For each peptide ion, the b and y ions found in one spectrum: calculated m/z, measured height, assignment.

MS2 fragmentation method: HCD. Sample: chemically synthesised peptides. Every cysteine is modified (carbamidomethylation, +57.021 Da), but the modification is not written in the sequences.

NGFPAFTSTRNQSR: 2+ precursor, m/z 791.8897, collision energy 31
172.072 <0.55> = b2
175.119 <0.40> = y1
262.151 <0.08> = y2
319.140 <0.75> = b3
390.210 <0.05> = y3
416.193 <0.05> = b4
487.230 <0.10> = b5
504.252 <0.21> = y4
632.823 <1.00> = y11²⁺
706.357 <0.14> = y12²⁺
734.868 <0.20> = y13²⁺
761.401 <0.11> = y6
1079.527 <0.33> = b10
1096.549 <0.08> = y9
1167.587 <0.06> = y10
1264.639 <0.34> = y11
1408.660 <0.15> = b13

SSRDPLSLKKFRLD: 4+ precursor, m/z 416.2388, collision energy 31
175.071 <0.02> = b2
223.603 <0.31> = b4²⁺
272.130 <0.20> = b5²⁺
328.672 <0.02> = b6²⁺
331.172 <0.08> = b3
336.206 <0.02> = y8³⁺
339.700 <0.03> = y5²⁺
403.230 <0.04> = y3
403.748 <0.30> = y6²⁺
406.252 <0.09> = y10³⁺
446.199 <0.56> = b4
460.290 <0.10> = y7²⁺
496.628 <0.05> = y12³⁺
503.806 <1.00> = y8²⁺
525.639 <0.26> = y13³⁺
543.252 <0.38> = b5
550.298 <0.31> = y4
560.348 <0.17> = y9²⁺
608.874 <0.13> = y10²⁺
656.336 <0.03> = b6
678.393 <0.44> = y5
806.488 <0.18> = y6
919.572 <0.02> = y7
1006.604 <0.02> = y8

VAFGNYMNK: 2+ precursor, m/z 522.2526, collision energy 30
147.113 <0.05> = y1
171.113 <0.47> = b2
261.156 <0.18> = y2
392.196 <0.13> = y3
437.200 <0.18> = y7²⁺
555.260 <0.11> = y4
669.302 <0.12> = y5
726.324 <0.58> = y6
873.392 <1.00> = y7
944.429 <0.48> = y8

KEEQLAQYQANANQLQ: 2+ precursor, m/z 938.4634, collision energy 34
147.076 <0.44> = y1
258.145 <0.17> = b2
260.160 <0.14> = y2
387.187 <0.21> = b3
495.748 <0.08> = b8²⁺
515.246 <0.35> = b4
559.777 <0.09> = b9²⁺
595.296 <0.33> = b10²⁺
628.330 <0.84> = b5
687.836 <0.56> = b12²⁺
699.367 <0.90> = b6
744.857 <0.10> = b13²⁺
808.887 <0.35> = b14²⁺
827.426 <1.00> = b7
990.489 <0.72> = b8
1118.548 <0.49> = b9
1189.585 <0.34> = b10
1303.628 <0.21> = b11
1374.665 <0.16> = b12

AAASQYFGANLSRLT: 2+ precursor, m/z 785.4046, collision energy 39
120.066 <0.03> = y1
143.081 <0.93> = b2
214.119 <0.44> = b3
233.150 <0.04> = y2
301.151 <0.15> = b4
389.251 <0.15> = y3
429.209 <0.06> = b5
476.283 <0.29> = y4
589.367 <0.16> = y5
592.273 <0.03> = b6
703.410 <0.26> = y6
774.447 <0.20> = y7
831.468 <1.00> = y8
978.537 <0.87> = y9
1141.600 <0.65> = y10
1269.659 <0.13> = y11
1356.691 <0.09> = y12
1427.728 <0.05> = y13

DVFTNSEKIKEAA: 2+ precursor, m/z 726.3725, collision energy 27
161.092 <0.08> = y2
215.103 <0.56> = b2
290.135 <0.10> = y3
362.171 <0.28> = b3
418.230 <0.37> = y4
463.219 <0.17> = b4
495.267 <0.09> = y9²⁺
531.314 <0.11> = y5
545.791 <0.35> = y10²⁺
577.262 <0.03> = b5
581.809 <0.03> = b10²⁺
619.325 <1.00> = y11²⁺
646.330 <0.58> = b11²⁺
659.409 <0.14> = y6
664.294 <0.06> = b6
668.859 <0.11> = y12²⁺
681.849 <0.44> = b12²⁺
788.451 <0.10> = y7
793.336 <0.04> = b7
875.483 <0.20> = y8
921.431 <0.04> = b8
989.526 <0.24> = y9
1034.515 <0.27> = b9
1090.574 <0.30> = y10
1162.610 <0.10> = b10
1237.642 <0.13> = y11
1291.653 <0.02> = b11

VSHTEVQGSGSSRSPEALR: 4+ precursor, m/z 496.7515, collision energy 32
175.119 <0.08> = y1
277.632 <0.03> = b5²⁺
324.167 <0.03> = b3
327.166 <0.02> = b6²⁺
359.240 <0.07> = y3
391.196 <0.01> = b7²⁺
425.214 <0.04> = b4
458.254 <0.07> = y8²⁺
467.224 <0.01> = b14³⁺
488.283 <0.01> = y4
501.770 <0.12> = y9²⁺
530.281 <0.40> = y10²⁺
554.257 <0.28> = b5
573.797 <0.22> = y11²⁺
585.336 <0.05> = y5
602.307 <1.00> = y12²⁺
653.325 <0.16> = b6
666.337 <0.12> = y13²⁺
672.367 <0.05> = y6
781.384 <0.01> = b7
838.405 <0.01> = b8

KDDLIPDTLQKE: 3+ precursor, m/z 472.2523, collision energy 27
148.060 <0.15> = y1
244.129 <0.16> = b2
276.155 <0.09> = y2
309.676 <0.01> = y5²⁺
359.156 <0.09> = b3
399.206 <0.01> = b7²⁺
404.214 <0.08> = y3
415.716 <0.81> = y7²⁺
472.240 <1.00> = b4
517.298 <0.07> = y4
585.324 <0.42> = b5
618.346 <0.12> = y5
682.377 <0.01> = b6
733.373 <0.12> = y6
797.404 <0.04> = b7
830.425 <0.26> = y7
898.452 <0.03> = b8

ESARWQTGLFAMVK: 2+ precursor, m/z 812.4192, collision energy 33
147.113 <1.00> = y1
246.181 <0.64> = y2
377.222 <0.37> = y3
448.259 <0.25> = y4
458.717 <0.20> = b8²⁺
515.259 <0.35> = b9²⁺
588.793 <0.37> = b10²⁺
595.327 <0.17> = y5
624.312 <0.39> = b11²⁺
758.358 <0.15> = b6
859.406 <0.10> = b7
916.427 <0.34> = b8
1029.511 <0.71> = b9
1176.580 <0.40> = b10
1247.617 <0.76> = b11
1378.657 <0.78> = b12
1477.726 <0.26> = b13

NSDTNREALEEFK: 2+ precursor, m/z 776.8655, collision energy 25
147.113 <0.30> = y1
202.082 <0.08> = b2
294.181 <1.00> = y2
423.224 <0.31> = y3
501.236 <0.05> = b9²⁺
552.266 <0.20> = y4
565.757 <0.19> = b10²⁺
618.815 <0.45> = y10²⁺
630.279 <0.23> = b11²⁺
665.350 <0.10> = y5
676.328 <0.13> = y11²⁺
688.301 <0.07> = b6
703.813 <0.05> = b12²⁺
719.844 <0.05> = y12²⁺
736.388 <0.09> = y6
817.344 <0.10> = b7
865.430 <0.03> = y7
888.381 <0.17> = b8
1001.465 <0.24> = b9
1130.507 <0.40> = b10
1259.550 <0.97> = b11
1406.618 <0.36> = b12

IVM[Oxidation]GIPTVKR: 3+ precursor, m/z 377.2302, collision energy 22
175.119 <0.03> = y1
213.160 <0.20> = b2
300.695 <0.24> = y5²⁺
303.214 <0.02> = y2
357.237 <0.02> = y6²⁺
360.195 <0.04> = b3
385.748 <0.13> = y7²⁺
402.282 <0.02> = y3
417.217 <0.07> = b4
459.266 <1.00> = y8²⁺
503.330 <0.04> = y4
508.800 <0.51> = y9²⁺
530.301 <0.02> = b5
600.383 <0.73> = y5
770.488 <0.09> = y7

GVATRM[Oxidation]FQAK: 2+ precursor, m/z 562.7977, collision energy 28
147.113 <0.89> = y1
157.097 <0.50> = b2
218.150 <0.89> = y2
228.134 <0.22> = b3
329.182 <0.17> = b4
346.208 <0.22> = y3
398.710 <0.17> = y6²⁺
449.234 <0.11> = y7²⁺
454.226 <0.22> = b8²⁺
484.753 <0.61> = y8²⁺
493.277 <0.11> = y4
640.312 <0.17> = y5
779.387 <0.44> = b7
897.461 <0.22> = y7
907.445 <0.83> = b8
968.498 <0.50> = y8
978.483 <1.00> = b9

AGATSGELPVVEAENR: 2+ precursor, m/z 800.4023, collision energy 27
129.066 <0.01> = b2
175.119 <0.01> = y1
200.103 <0.04> = b3
289.162 <0.03> = y2
301.151 <0.04> = b4
388.183 <0.02> = b5
418.204 <0.02> = y3
445.204 <0.01> = b6
457.241 <0.03> = y8²⁺
489.242 <0.07> = y4
513.783 <0.01> = y9²⁺
574.247 <0.07> = b7
618.284 <0.08> = y5
687.331 <0.11> = b8
700.854 <0.01> = y13²⁺
717.353 <0.06> = y6
816.421 <0.03> = y7
883.452 <0.02> = b10
913.474 <1.00> = y8
982.520 <0.01> = b11
1026.558 <0.21> = y9
1155.600 <0.07> = y10
1212.622 <0.19> = y11
1299.654 <0.16> = y12
1400.702 <0.02> = y13

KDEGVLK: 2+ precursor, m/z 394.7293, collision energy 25
147.113 <0.57> = y1
244.129 <0.08> = b2
260.197 <0.23> = y2
373.172 <0.07> = b3
416.287 <0.08> = y4
430.193 <0.01> = b4
529.262 <0.22> = b5
545.329 <0.24> = y5
642.346 <0.27> = b6
660.356 <1.00> = y6